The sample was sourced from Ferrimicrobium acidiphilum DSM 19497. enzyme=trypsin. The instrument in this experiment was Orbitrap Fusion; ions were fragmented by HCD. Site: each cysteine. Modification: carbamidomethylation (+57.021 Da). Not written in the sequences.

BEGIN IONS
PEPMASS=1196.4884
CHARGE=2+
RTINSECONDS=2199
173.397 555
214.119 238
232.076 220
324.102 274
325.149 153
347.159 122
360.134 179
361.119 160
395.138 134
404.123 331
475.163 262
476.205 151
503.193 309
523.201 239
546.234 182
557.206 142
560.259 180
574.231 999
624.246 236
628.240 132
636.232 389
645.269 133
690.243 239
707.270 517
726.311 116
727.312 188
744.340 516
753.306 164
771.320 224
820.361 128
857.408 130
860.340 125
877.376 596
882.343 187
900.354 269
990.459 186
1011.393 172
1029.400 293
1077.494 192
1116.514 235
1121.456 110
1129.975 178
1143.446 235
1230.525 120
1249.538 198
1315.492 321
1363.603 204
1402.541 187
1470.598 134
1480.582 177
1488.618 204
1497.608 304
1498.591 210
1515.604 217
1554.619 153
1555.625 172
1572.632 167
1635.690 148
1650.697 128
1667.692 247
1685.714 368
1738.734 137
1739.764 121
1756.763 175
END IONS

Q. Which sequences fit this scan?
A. YCAQTFEENGDSLGIACENVD 0.99

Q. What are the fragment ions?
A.
mz,ion
214.119,internal NV
232.076,internal CA
324.102,b2
347.159,y3
360.134,internal CAQ
361.119,internal ACE
395.138,b3
404.123,internal CEN
475.163,internal ACEN
476.205,y4
503.193,internal CENV
523.201,b4
624.246,b5
636.232,y5
690.243,y6-NH3
707.270,y6
753.306,b6-H2O
771.320,b6
820.361,y7
860.340,y8-NH3
877.376,y8
882.343,b7-H2O
900.354,b7
990.459,y9
1011.393,b8-H2O
1029.400,b8
1077.494,y10
1143.446,b9
1249.538,y12
1315.492,b11
1363.603,y13
1402.541,b12
1497.608,b13-H2O
1498.591,b13-NH3
1515.604,b13
1554.619,b14-H2O
1555.625,b14-NH3
1572.632,b14
1667.692,b15-H2O
1685.714,b15
1738.734,b16-H2O
1756.763,b16

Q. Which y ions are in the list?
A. y3, y4, y5, y6, y7, y8, y9, y10, y12 and y13.